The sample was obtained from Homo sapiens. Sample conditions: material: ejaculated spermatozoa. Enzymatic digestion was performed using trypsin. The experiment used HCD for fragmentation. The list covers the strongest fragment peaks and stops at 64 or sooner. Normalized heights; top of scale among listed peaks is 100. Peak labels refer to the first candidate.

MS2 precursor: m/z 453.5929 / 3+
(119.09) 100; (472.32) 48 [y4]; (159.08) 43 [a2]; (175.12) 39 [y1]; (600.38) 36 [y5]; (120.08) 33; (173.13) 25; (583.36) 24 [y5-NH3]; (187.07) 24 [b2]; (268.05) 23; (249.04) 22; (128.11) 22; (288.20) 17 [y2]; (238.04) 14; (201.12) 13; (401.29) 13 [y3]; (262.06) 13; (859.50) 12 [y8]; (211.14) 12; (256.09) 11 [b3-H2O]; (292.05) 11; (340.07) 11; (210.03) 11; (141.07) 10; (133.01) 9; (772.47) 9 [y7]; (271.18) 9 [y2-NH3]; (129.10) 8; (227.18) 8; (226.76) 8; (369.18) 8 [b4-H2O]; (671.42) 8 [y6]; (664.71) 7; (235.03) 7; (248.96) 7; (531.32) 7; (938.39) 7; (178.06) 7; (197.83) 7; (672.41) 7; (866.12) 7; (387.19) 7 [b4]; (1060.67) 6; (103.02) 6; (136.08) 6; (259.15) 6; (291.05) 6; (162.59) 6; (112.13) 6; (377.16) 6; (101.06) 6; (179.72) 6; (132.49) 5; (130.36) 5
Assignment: DASLLSTAQALLR
Assignment confidence: 99%
Chemical formula: C58H103N17O20 | Calculated mass: 1357.7565 Da | Share of listed intensity explained: 39% | Bond coverage: 10 of 12 | Neutral mass: 1357.757 Da | Residues the ladder does not order: D1-A2, S3-L4